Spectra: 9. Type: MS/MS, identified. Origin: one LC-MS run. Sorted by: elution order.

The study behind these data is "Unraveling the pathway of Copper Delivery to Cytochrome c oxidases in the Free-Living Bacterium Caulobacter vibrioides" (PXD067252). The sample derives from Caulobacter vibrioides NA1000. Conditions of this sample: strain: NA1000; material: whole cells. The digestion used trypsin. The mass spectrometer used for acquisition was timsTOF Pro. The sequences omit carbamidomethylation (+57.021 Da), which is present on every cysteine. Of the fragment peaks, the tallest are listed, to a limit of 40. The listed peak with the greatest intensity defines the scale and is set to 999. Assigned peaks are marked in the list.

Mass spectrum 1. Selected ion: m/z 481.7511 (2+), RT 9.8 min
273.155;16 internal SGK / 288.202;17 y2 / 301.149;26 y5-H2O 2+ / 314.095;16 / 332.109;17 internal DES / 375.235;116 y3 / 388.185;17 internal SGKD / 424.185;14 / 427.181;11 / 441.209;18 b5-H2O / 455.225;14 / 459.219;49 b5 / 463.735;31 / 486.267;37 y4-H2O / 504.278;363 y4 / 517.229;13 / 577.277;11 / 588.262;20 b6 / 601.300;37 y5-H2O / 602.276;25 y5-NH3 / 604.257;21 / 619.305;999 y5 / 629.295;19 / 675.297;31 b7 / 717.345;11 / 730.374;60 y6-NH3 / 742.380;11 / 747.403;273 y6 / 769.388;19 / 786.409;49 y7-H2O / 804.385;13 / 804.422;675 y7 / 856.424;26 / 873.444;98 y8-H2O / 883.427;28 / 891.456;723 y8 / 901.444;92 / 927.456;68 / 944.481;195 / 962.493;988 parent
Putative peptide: ASGKDESIR - high, 99%

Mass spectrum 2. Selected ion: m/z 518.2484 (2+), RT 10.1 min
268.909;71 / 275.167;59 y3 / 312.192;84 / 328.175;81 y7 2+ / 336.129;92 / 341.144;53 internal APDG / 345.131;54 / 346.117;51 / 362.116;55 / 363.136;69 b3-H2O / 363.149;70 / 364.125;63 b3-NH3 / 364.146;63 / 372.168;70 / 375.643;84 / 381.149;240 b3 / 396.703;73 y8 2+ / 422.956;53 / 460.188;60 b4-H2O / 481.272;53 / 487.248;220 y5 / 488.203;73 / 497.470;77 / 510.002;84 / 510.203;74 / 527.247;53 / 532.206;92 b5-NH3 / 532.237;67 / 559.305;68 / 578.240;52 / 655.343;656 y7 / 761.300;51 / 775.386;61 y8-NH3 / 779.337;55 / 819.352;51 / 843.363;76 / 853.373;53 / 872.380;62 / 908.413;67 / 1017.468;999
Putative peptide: QDHPAPDGAK - fairly high, 90%

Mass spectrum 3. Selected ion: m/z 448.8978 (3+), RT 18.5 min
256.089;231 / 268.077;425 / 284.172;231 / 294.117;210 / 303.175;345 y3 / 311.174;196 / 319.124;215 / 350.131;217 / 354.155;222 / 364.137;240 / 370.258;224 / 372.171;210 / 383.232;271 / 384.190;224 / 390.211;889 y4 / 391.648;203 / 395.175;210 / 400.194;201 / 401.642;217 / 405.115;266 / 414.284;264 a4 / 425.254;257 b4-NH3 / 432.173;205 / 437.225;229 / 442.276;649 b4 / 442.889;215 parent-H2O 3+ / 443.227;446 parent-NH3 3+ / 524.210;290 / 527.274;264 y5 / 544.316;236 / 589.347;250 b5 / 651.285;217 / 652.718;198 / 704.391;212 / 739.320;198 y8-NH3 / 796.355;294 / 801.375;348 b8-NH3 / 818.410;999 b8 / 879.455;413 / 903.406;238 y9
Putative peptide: RATLFGGDHSAGR - fairly high, 90%

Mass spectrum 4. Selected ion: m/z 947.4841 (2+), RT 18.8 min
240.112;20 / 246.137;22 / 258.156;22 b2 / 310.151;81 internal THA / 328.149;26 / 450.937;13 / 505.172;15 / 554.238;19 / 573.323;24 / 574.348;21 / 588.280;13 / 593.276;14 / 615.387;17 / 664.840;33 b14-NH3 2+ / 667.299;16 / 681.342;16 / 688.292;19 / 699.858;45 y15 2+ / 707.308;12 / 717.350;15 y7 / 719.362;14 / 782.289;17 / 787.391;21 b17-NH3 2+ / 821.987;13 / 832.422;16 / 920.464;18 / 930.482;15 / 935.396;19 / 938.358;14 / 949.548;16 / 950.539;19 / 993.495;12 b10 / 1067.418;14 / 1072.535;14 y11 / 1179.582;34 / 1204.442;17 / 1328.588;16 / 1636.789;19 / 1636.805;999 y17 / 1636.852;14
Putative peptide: TRTHAPASGNLAAPSSAER - fairly high, 90%

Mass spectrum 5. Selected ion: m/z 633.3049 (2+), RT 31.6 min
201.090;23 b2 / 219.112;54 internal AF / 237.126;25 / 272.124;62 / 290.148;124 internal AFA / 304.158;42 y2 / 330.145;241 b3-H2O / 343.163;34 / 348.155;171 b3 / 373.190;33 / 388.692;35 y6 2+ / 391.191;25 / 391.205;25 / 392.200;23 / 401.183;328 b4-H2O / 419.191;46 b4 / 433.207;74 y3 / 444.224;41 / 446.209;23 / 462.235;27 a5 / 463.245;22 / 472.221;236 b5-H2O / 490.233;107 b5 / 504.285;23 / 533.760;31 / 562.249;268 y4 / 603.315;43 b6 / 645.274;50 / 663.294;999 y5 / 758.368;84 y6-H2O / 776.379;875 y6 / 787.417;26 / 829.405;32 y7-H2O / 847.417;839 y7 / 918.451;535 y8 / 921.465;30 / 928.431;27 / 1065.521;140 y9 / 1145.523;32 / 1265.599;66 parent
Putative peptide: EAFAALTEEER - high, 99%

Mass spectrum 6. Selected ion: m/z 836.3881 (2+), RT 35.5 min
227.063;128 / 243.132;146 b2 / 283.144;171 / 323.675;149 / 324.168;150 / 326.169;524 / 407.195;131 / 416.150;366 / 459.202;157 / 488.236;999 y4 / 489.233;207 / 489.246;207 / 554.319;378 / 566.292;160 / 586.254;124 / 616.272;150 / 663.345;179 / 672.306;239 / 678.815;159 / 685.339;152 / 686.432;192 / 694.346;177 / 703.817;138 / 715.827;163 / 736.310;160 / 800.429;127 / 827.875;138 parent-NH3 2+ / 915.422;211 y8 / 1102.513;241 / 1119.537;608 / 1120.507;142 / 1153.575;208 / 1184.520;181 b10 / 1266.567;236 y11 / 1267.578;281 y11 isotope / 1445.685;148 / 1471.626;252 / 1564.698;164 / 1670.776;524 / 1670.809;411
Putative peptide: IEYFGFNQGQPDEK - fairly high, 90%

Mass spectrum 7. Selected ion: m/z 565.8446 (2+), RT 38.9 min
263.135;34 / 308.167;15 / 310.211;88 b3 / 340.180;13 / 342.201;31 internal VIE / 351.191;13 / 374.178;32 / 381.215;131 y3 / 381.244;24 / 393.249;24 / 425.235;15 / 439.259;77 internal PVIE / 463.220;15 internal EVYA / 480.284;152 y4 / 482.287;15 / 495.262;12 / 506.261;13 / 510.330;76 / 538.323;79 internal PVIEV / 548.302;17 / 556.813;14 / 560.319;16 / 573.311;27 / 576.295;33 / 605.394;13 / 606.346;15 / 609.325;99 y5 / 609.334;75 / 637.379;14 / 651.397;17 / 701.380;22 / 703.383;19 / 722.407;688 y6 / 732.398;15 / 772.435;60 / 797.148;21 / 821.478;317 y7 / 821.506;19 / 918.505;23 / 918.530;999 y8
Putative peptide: VLPVIEVYAK - high, 99%

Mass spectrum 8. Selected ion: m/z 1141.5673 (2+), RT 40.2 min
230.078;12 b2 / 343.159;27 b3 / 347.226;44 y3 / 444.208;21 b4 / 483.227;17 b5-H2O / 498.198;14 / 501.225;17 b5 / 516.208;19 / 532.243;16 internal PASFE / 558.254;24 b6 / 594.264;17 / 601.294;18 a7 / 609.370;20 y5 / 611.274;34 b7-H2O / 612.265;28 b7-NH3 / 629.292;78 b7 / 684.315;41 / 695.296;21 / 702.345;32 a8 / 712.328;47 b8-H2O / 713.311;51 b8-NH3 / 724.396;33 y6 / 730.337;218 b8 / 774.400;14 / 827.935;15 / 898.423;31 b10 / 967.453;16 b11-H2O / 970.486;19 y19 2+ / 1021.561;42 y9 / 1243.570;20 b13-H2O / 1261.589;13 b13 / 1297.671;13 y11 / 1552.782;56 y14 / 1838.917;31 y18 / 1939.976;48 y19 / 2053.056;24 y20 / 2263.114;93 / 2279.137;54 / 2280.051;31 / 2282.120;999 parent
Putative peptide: NDITGGATPASFEPSIDYVVTK - high, 99%

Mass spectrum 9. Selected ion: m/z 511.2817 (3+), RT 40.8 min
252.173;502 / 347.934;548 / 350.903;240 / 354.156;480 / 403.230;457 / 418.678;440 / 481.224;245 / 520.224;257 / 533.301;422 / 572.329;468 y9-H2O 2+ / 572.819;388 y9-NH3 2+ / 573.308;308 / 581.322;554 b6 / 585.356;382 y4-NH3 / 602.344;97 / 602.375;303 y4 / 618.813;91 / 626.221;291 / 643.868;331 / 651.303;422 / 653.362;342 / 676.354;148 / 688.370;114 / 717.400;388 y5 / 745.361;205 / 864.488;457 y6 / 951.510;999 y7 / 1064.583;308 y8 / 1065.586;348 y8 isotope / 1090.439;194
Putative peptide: LDAAPLSFDKIWR - fairly high, 90%